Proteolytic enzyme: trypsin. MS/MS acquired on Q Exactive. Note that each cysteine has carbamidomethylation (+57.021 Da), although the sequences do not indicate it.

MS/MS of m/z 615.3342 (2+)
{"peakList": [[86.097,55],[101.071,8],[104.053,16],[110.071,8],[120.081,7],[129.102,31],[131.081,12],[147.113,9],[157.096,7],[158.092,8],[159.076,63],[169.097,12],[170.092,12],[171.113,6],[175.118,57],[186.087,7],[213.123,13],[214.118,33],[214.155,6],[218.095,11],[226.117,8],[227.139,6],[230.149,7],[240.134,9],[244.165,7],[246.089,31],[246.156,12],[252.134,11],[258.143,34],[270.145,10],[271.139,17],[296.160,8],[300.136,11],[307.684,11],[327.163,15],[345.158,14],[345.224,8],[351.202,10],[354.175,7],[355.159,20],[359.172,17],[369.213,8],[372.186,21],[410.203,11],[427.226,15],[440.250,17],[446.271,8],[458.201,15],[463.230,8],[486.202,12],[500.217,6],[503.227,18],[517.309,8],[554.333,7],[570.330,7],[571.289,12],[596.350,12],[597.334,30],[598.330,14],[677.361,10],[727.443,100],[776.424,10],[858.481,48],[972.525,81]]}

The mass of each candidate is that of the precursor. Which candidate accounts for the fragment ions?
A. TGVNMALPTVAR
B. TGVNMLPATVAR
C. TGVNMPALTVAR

Option B.

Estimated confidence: 0.99
Labelled peaks: 86.097 [imm L/I], 104.053 [imm M], 129.102 [GV-CO internal], 131.081 [a2], 157.096 [GV internal], 158.092 [y1-NH3], 159.076 [b2], 169.097 [PA internal], 171.113 [VA internal], 175.118 [y1], 214.118 [VN internal], 218.095 [NM-CO internal], 230.149 [a3], 240.134 [b3-H2O], 246.089 [NM internal], 246.156 [y2], 252.134 [PAT-H2O internal], 258.143 [b3], 270.145 [PAT internal], 271.139 [GVN internal], 307.684 [y6++], 345.158 [VNM internal], 345.224 [y3], 354.175 [b4-H2O], 355.159 [b4-NH3], 359.172 [NML internal], 369.213 [PATV internal], 372.186 [b4], 440.250 [PATVA internal], 446.271 [y4], 486.202 [b5-NH3], 503.227 [b5], 517.309 [y5], 596.350 [y6-H2O], 597.334 [y6-NH3], 727.443 [y7], 858.481 [y8], 972.525 [y9]